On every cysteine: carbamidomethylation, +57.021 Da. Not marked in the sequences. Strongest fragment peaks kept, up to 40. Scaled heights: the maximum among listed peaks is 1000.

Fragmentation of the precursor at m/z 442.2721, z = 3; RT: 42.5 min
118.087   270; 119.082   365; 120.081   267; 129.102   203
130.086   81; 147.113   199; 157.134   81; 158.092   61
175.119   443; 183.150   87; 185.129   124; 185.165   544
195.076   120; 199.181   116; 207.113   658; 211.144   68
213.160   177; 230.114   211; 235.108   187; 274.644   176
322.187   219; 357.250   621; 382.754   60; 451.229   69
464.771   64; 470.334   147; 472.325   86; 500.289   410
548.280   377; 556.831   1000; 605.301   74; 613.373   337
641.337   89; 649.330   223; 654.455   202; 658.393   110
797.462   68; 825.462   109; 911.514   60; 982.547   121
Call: VLIANRGEIALR, probability 0.99
Mods: none
Calculated monoisotopic mass: 1323.7987 Da
Precursor error: -3.2 ppm
Explained intensity: 39%
Bonds covered: 7 of 11
Fragment matches: 556.831 y10(2+); 185.165 a2; 175.119 y1; 500.289 y9(2+); 613.373 y11(2+); 213.160 b2; 982.547 y9-17; 658.393 y6; 472.325 y4; 797.462 y7-17; 464.771 y8(2+); 158.092 y1-17; 911.514 y8-17

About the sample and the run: The protease here was trypsin. Instrument = Q Exactive; fragmentation = HCD.